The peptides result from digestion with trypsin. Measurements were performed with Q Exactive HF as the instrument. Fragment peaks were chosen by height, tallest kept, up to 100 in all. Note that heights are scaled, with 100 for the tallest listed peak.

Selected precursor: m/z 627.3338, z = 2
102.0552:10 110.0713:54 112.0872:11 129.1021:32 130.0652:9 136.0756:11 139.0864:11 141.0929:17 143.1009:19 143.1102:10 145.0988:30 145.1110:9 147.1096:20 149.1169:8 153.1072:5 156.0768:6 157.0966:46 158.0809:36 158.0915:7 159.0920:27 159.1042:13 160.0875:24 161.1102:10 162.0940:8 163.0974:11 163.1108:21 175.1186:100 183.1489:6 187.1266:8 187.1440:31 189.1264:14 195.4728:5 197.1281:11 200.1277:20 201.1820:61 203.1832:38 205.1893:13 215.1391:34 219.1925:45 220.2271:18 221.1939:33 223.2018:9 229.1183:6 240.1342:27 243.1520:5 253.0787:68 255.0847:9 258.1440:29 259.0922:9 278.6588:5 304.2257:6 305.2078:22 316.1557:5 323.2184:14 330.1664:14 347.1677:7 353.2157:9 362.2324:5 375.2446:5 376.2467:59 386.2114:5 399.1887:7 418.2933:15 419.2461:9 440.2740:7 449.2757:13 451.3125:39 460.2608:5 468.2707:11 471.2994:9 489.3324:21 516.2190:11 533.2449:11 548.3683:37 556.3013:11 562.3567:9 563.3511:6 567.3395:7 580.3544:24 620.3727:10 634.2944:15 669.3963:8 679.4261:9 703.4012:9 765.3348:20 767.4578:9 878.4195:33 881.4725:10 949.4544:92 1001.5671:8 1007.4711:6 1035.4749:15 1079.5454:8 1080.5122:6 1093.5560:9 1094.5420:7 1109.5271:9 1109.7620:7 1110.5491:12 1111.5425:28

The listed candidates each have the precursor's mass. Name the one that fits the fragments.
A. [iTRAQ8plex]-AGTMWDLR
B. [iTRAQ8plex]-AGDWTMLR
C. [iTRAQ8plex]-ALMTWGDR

Candidate C.

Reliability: firm, 99%
Identified fragments: 112.09 immonium R-NH3, 158.09 y1-NH3, 159.09 immonium W, 175.12 y1, 347.17 y3, 376.25 b1, 489.33 b2, 516.22 y4-NH3, 533.24 y4, 620.37 b3, 634.29 y5, 703.40 b4-H2O, 765.33 y6, 878.42 y7, 1079.55 b7